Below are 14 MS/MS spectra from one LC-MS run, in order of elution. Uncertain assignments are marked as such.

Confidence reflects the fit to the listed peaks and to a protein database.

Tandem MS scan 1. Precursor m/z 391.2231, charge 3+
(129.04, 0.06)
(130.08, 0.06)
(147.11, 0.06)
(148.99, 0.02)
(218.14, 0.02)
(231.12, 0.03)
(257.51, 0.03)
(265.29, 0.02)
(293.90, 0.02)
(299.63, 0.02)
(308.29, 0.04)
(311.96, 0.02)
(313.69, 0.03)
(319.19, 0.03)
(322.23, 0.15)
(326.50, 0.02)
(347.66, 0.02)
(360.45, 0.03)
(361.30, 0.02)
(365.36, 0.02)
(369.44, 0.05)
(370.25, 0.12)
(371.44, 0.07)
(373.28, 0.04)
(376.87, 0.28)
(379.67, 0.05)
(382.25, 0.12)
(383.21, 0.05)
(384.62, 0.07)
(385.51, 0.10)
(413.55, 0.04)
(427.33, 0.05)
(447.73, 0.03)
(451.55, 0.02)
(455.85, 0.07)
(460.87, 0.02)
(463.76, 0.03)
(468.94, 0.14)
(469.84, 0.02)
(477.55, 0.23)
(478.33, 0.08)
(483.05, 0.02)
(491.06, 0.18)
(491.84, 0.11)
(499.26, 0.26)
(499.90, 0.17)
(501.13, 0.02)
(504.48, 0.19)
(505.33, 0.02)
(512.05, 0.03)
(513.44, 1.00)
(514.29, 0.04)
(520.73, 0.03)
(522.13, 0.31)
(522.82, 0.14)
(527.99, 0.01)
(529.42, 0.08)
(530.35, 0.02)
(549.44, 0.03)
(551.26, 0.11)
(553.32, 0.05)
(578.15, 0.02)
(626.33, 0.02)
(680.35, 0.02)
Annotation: y1 (147.11) | y2 (218.14) | y3 (319.19) | b5 2+ (322.23) | b7 2+ (427.33) | b9 2+ (513.44) | b8-H2O 2+ (468.94) | b9-H2O 2+ (504.48) | y5 or y9 2+ (529.42) | precursor-H2O 3+ (385.51)
Peptide: (carb)-ARSREPITAK
Confidence: 0.85
Other contenders: none in contention

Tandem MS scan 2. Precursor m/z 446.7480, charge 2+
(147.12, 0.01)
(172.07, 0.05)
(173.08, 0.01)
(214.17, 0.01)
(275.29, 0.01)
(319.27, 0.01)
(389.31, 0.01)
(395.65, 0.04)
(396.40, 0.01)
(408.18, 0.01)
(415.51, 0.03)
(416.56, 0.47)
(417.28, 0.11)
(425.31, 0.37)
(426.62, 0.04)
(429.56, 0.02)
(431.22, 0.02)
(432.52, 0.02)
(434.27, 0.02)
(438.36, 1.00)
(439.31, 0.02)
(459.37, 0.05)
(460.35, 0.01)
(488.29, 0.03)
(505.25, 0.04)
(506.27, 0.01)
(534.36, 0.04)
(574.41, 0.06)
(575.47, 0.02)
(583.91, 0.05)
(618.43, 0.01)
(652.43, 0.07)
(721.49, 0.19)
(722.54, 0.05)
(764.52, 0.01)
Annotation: y1 (147.12) | y2 (275.29) | y4 (459.37) | y5 (574.41) | y6 (721.49) | b1 (172.07) | b4 (505.25) | b3-NH3 (417.28) | b4-NH3 (488.29) | y4 isotope (460.35) | b4 isotope (506.27) | y5 isotope (575.47) | y6 isotope (722.54)
Peptide: (carb)-QFDAIKK
Confidence: 0.85
Other contenders: none in contention

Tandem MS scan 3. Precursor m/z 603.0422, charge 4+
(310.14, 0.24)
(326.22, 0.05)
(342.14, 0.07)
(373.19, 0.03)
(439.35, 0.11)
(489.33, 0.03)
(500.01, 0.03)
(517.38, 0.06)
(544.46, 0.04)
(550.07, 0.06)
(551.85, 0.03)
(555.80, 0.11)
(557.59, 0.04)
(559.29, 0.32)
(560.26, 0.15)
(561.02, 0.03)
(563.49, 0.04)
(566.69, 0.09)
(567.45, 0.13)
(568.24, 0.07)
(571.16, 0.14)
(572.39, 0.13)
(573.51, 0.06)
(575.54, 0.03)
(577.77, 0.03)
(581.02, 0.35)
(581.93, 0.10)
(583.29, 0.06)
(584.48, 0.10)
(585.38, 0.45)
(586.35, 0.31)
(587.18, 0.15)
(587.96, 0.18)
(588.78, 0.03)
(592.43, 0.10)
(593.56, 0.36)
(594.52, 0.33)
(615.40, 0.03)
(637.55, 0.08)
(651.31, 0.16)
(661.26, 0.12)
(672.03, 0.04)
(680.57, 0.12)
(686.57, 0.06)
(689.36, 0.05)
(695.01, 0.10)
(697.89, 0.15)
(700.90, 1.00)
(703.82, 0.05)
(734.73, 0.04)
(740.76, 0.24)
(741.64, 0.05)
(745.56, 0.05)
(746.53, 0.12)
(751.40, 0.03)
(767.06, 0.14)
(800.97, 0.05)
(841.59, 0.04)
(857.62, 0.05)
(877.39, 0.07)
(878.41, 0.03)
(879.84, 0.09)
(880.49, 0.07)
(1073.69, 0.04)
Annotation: y2 (310.14) | y7 (877.39) | y9 (1073.69) | b10 2+ (583.29) | b13 2+ (767.06) | b18 3+ (700.90) | y7 2+ or b4-H2O (439.35) | y5 or b6 (651.31) | y14 2+ or b15 2+ (879.84) | y7 isotope (878.41)
Peptide: EQQAGHTYHIK(carb)PVPEPEDYK
Confidence: 0.35
Other contenders: (carb)-EQQAGHTYHIKPVPEPEDYK [0.25]

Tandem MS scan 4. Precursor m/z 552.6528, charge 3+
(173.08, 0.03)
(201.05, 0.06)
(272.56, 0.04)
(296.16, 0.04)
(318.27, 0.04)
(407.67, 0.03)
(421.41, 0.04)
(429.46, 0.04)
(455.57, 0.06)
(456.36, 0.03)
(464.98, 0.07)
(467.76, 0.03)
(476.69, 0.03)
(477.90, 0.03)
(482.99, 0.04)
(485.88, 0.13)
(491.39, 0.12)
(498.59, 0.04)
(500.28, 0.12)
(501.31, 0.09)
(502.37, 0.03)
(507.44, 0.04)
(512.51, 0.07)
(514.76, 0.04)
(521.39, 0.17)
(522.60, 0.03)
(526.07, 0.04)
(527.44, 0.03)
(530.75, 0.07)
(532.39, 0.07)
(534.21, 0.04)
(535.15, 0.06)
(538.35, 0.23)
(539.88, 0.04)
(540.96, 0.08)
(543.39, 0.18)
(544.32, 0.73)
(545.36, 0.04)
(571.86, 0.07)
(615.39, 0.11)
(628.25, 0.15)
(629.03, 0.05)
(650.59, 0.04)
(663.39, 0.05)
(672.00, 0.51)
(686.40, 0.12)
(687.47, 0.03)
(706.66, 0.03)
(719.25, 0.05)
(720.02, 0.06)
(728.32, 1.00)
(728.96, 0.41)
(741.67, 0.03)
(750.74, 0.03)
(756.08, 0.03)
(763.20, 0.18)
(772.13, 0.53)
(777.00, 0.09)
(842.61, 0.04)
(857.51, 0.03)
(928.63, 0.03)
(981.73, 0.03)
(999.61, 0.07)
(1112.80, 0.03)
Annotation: y2 (318.27) | y4 (544.32) | y5 (615.39) | y6 (686.40) | y10 2+ (571.86) | y11 2+ (628.25) | y12 2+ (672.00) | y13 2+ (728.32) | y14 2+ (772.13) | b2 (201.05) | b7 (741.67) | b8 (842.61) | b9 2+ (485.88) | b10 2+ (521.39) | b11 (1112.80) | y14-H2O 2+ (763.20) | b3-H2O (296.16) | a2 (173.08) | y4 isotope (545.36) | y6 isotope (687.47)
Peptide: ISLSIRATQAAPEK(carb)K
Confidence: 0.85
Other contenders: none in contention

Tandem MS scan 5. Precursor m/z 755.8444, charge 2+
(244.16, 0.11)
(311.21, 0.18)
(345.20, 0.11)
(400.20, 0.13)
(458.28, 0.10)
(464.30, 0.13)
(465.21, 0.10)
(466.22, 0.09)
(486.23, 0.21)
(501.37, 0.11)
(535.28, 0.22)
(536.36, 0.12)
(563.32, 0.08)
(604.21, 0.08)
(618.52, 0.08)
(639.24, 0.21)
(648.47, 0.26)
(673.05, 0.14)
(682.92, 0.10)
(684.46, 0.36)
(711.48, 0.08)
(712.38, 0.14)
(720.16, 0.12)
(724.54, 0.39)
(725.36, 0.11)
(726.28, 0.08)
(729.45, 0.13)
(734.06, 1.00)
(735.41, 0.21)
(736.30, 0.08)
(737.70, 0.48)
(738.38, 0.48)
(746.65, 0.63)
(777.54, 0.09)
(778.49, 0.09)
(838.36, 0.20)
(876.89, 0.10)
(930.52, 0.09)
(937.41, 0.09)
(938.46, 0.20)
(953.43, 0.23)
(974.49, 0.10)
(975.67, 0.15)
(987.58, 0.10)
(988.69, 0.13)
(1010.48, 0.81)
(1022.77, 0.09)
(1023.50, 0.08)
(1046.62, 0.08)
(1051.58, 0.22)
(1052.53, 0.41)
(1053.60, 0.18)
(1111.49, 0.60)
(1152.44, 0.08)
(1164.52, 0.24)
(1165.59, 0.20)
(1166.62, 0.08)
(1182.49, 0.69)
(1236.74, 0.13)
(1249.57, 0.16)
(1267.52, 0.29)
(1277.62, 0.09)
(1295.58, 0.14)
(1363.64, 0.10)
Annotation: y2 (244.16) | y5 (604.21) | y7 (838.36) | y8 (953.43) | y9 (1010.48) | y10 (1111.49) | y11 (1182.49) | y12 (1295.58) | y12 2+ (648.47) | b4 (400.20) | b5 (501.37) | b11 (1152.44) | b12 (1267.52) | y11-H2O (1164.52) | y12-H2O (1277.62) | b3-H2O (311.21) | b12-H2O (1249.57) | precursor-H2O 2+ (746.65) | y11-H2O isotope (1165.59)
Peptide: (cam)-GTIATGDSFMNDPK
Confidence: 0.65
Other contenders: none in contention

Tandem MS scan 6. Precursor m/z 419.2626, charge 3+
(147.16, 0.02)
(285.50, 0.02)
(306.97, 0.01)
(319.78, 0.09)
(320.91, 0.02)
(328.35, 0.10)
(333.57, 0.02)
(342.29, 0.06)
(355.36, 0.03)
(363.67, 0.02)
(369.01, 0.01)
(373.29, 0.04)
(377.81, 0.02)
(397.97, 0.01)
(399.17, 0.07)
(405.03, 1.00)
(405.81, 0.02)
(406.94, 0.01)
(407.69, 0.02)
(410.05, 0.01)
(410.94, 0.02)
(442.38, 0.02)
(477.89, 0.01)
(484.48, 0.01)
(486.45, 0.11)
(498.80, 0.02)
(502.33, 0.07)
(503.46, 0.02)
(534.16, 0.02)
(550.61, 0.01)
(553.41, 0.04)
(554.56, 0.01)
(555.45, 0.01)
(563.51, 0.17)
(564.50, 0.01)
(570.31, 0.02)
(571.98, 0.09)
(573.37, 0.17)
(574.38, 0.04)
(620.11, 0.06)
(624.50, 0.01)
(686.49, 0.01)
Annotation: y3 (373.29) | y4 (502.33) | y5 (573.37) | y8 2+ (486.45) | b5 2+ (342.29) | b7 2+ (442.38) | b8 2+ (498.80) | y3-H2O (355.36) | b4-NH3 (553.41) | y4 isotope (503.46) | b4-NH3 isotope (554.56) | y5 isotope (574.38)
Peptide: (carb)-LKREIAEILK
Confidence: 0.60
Other contenders: LK(carb)REIAEILK [0.30]

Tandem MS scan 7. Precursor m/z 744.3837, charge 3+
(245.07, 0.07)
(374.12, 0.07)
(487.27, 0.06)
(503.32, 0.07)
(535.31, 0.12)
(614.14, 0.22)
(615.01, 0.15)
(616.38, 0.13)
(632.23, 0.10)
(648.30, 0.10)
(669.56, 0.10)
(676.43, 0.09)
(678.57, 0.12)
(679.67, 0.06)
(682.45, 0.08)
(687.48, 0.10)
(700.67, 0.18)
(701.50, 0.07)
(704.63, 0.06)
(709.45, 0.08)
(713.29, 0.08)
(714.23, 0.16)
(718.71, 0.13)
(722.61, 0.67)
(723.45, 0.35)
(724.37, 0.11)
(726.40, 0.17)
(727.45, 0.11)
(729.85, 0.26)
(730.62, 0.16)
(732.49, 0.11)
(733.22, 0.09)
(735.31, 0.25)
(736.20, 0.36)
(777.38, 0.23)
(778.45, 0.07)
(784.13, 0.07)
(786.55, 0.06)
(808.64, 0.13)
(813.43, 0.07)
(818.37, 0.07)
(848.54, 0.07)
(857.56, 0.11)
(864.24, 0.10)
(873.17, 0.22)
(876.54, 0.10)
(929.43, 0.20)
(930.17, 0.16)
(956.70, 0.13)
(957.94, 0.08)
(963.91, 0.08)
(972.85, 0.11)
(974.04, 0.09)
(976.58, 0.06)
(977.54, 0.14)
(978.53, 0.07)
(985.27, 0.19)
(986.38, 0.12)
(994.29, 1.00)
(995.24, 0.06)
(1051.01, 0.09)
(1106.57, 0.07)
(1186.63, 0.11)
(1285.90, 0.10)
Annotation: y5 (535.31) | y6 (648.30) | y7 (777.38) | y8 (876.54) | y9 (977.54) | y10 (1106.57) | y13 2+ (722.61) | y14 2+ (808.64) | y15 2+ (873.17) | y16 2+ (929.43) | y17 2+ (994.29) | y18 2+ (1051.01) | b2 (245.07) | b3 (374.12) | b4 (487.27) | b5 (616.38) | b11 2+ (678.57) | y17-H2O 2+ (985.27) | b11-H2O 2+ (669.56) | y7 isotope (778.45) | y9 isotope (978.53)
Peptide: MIEIEK(carb)PKIETVEISDDAK
Confidence: 0.75
Other contenders: MIEIEKPK(carb)IETVEISDDAK [0.15]

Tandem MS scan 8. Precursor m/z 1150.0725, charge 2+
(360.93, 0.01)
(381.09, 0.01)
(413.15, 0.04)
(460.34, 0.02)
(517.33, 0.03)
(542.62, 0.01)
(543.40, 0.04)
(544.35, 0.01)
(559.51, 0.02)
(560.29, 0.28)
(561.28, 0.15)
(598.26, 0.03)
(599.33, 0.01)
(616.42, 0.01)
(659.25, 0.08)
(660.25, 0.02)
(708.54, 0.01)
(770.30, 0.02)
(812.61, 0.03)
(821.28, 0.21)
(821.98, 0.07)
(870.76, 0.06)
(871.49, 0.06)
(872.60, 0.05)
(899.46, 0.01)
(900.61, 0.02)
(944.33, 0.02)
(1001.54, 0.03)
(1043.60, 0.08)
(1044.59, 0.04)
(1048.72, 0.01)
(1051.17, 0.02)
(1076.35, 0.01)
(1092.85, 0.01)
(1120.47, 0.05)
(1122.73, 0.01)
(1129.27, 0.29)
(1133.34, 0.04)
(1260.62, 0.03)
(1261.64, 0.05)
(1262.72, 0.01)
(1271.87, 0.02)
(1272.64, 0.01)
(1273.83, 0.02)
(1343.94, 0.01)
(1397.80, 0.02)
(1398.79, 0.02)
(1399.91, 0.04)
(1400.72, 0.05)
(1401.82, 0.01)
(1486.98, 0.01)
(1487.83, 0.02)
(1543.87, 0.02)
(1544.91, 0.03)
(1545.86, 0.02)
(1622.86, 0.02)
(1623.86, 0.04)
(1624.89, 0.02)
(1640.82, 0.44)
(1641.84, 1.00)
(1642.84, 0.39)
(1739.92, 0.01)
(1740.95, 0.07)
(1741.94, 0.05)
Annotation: y7 (871.49) | y9 (1043.60) | y13 (1399.91) | y16 (1640.82) | y16 2+ (821.28) | y17 2+ (870.76) | b4 (413.15) | b5 (560.29) | b6 (659.25) | y16-H2O (1622.86) | y16-NH3 (1623.86) | b5-NH3 (543.40) | a15 (1400.72) | b5-NH3 isotope (544.35) | b6 isotope (660.25) | y9 isotope (1044.59) | y16-NH3 isotope (1624.89)
Peptide: (carb)-GVVNFVPGSGAEVGDYLVDHPK
Confidence: 0.80
Other contenders: none in contention

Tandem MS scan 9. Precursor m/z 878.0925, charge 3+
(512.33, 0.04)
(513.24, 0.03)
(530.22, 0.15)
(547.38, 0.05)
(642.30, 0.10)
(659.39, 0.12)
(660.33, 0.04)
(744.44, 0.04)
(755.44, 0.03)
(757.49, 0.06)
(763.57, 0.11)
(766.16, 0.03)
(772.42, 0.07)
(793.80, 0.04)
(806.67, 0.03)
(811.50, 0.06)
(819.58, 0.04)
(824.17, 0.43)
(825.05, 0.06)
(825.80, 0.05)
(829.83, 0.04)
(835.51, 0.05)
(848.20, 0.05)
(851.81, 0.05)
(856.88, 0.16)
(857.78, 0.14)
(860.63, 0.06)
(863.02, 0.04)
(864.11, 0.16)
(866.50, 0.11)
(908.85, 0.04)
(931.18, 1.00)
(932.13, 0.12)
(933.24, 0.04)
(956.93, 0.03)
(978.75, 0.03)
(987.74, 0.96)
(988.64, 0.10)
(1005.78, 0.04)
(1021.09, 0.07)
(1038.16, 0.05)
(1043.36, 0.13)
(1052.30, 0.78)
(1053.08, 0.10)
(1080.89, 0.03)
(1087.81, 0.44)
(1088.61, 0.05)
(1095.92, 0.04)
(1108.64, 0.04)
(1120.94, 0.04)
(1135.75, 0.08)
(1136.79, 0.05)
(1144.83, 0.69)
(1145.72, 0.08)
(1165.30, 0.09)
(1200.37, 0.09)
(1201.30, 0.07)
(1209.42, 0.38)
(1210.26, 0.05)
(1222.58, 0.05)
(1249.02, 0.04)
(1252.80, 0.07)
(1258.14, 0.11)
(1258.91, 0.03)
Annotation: y4 (547.38) | y14 2+ (824.17) | y16 2+ (931.18) | y17 2+ (987.74) | y18 2+ (1052.30) | y19 2+ (1087.81) | y20 2+ (1144.83) | y20 3+ (763.57) | y21 2+ (1209.42) | y22 2+ (1252.80) | b5 (530.22) | b6 (659.39) | b7 (772.42) | y21-H2O 2+ (1200.37) | b5-H2O (512.33) | y18-H2O 2+ or b19 2+ (1043.36) | b6 isotope (660.33)
Peptide: (cam)-ASENAEIDVPQAMVDTELDRMLK
Confidence: 0.70
Other contenders: none in contention

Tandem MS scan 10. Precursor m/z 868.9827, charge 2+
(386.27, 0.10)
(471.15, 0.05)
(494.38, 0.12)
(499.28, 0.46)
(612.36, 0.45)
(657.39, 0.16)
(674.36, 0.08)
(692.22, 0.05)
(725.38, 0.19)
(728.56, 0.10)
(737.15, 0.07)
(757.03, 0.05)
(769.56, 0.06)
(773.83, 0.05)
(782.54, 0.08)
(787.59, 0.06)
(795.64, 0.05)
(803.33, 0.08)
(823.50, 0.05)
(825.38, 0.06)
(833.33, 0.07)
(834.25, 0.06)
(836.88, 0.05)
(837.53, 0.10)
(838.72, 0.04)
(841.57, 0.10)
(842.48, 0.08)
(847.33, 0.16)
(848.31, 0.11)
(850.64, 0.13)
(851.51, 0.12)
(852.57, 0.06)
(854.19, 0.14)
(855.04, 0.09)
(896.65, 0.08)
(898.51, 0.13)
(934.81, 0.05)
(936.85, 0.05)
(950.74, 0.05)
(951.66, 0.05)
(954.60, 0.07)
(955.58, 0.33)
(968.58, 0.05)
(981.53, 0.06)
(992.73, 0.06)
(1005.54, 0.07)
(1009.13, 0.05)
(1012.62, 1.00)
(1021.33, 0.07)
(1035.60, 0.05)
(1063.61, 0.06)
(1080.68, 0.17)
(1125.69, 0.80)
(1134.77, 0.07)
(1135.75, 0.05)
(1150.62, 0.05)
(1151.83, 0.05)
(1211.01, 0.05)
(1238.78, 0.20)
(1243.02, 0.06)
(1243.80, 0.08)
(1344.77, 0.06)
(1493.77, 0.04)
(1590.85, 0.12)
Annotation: y4 (494.38) | y5 (657.39) | y6 (728.56) | y7 (841.57) | y8 (898.51) | y9 (955.58) | y10 (1012.62) | y11 (1125.69) | y12 (1238.78) | b3 (386.27) | b4 (499.28) | b5 (612.36) | b6 (725.38) | b7 (782.54) | b9 (896.65) | b11 (1080.68) | b12 (1243.80) | b13 (1344.77) | b15 (1590.85) | y7-H2O (823.50) | b10-NH3 (992.73) | b11-NH3 (1063.61) | a10 (981.53)
Peptide: (cam)-VDNLIIGGGLAYTFVK
Confidence: 0.75
Other contenders: none in contention

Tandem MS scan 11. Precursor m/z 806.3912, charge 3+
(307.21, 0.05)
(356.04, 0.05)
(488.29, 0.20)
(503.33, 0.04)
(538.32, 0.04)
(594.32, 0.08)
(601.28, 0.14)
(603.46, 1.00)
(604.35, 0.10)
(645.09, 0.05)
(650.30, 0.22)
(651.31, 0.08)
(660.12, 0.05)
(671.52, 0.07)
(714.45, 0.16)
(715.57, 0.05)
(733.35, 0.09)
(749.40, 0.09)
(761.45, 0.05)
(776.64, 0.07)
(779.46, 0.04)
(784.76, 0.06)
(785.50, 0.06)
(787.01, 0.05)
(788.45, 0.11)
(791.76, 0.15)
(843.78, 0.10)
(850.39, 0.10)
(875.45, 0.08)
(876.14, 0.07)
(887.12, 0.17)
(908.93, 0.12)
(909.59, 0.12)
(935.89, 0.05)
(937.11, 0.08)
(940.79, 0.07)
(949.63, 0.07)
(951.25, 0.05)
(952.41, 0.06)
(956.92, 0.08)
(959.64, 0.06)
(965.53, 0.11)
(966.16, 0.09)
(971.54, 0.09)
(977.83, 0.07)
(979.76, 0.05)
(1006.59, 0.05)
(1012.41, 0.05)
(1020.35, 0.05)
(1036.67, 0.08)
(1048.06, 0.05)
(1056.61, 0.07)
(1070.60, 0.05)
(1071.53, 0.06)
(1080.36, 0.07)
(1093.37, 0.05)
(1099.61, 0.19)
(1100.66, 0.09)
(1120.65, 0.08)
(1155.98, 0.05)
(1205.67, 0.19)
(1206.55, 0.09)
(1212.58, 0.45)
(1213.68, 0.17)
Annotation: y2 (307.21) | y5 (650.30) | y6 (749.40) | y7 (850.39) | y10 (1205.67) | y10 2+ (603.46) | y13 2+ (788.45) | y15 2+ (908.93) | y16 2+ (965.53) | b4 (488.29) | b5 (601.28) | b6 (714.45) | b9 (1099.61) | b10 (1212.58) | y10-H2O 2+ (594.32) | b15-H2O 2+ (875.45) | y5 isotope (651.31) | b6 isotope (715.57) | b9 isotope (1100.66) | y10 isotope (1206.55) | b10 isotope (1213.68)
Peptide: (carb)-VDMVLIQQEIPEETVDEVC(cam)K
Confidence: 0.85
Other contenders: none in contention

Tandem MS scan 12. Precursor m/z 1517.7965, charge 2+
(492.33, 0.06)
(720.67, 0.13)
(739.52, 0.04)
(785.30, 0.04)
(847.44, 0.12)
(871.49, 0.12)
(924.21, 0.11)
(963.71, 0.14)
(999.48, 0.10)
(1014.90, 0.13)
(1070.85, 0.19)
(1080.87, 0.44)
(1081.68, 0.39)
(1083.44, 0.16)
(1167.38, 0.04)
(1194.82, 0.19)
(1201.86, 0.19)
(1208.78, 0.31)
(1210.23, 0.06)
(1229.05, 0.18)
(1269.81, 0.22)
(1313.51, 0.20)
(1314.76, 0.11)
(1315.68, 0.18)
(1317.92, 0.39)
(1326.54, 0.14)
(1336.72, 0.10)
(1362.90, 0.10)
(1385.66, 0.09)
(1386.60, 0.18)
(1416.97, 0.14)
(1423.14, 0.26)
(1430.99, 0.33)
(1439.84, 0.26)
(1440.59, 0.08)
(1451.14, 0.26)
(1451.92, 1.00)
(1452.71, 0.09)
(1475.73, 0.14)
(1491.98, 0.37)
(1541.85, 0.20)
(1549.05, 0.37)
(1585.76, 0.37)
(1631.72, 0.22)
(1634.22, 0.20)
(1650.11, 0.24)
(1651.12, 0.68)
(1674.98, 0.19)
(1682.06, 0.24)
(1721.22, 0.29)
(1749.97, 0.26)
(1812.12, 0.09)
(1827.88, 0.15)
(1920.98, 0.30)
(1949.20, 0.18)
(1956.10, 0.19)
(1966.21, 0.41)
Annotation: y9 (1080.87) | y10 (1208.78) | y12 (1451.14) | y14 (1650.11) | y15 (1721.22) | b8 (871.49) | b9 (999.48) | b10 (1070.85) | b11 (1201.86) | b12 (1314.76) | b13 (1385.66) | b16-NH3 (1682.06)
Peptide: (carb)-NNILSQASQAMLAQANQQPQNVLQLLR
Confidence: 0.35
Other contenders: none in contention

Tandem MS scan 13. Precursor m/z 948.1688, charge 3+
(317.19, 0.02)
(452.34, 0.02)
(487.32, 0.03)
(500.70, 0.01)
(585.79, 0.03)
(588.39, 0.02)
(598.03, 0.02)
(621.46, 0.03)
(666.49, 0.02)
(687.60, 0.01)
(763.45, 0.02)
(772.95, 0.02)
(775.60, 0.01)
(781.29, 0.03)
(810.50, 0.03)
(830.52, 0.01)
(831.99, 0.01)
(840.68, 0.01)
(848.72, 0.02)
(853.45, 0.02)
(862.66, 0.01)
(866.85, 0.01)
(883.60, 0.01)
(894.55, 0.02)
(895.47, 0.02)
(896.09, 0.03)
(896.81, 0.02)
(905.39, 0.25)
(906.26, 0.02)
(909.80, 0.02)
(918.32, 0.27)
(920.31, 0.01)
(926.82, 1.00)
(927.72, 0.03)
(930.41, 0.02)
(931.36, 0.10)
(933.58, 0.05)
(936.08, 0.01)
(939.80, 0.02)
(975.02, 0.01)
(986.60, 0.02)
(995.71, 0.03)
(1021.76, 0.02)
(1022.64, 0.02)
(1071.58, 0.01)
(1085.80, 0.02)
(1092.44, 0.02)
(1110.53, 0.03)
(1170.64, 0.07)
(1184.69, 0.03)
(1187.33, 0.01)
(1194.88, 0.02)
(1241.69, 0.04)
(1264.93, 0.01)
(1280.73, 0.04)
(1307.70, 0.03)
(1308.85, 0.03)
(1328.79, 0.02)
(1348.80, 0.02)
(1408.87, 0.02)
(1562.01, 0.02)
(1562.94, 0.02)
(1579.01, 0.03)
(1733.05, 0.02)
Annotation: -
Peptide: unknown

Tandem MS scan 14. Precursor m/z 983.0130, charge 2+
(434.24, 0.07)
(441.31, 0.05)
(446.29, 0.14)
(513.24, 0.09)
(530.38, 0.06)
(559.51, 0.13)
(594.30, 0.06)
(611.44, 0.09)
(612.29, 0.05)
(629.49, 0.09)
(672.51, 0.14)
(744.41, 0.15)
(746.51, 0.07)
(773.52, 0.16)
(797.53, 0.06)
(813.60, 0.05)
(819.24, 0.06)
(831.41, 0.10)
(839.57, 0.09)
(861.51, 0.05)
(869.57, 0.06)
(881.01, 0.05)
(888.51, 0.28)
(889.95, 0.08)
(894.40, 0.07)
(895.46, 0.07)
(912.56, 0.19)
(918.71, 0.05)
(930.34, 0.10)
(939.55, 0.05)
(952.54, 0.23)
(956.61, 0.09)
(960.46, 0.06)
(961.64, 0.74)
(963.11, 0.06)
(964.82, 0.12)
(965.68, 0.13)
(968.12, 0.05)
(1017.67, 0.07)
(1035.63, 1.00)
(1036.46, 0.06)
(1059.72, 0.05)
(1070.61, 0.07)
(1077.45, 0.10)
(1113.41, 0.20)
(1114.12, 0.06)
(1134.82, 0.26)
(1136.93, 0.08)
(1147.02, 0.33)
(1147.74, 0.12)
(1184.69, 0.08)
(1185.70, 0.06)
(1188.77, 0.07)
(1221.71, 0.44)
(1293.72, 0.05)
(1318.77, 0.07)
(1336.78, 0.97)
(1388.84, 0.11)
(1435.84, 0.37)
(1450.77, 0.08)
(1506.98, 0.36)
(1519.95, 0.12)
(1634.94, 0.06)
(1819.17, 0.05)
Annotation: -
Peptide: none found

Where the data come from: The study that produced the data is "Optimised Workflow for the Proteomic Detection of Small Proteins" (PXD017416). The sample was taken from Bacillus subtilis subsp. subtilis str. 168. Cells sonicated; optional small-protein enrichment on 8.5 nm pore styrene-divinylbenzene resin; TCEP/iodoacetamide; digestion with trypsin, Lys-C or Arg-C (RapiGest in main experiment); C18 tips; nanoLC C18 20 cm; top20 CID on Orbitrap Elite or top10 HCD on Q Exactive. Enzymatic digestion was performed using trypsin. Spectra were acquired by CID fragmentation. Low-resolution MS/MS; allow 0.5 m/z on fragment masses.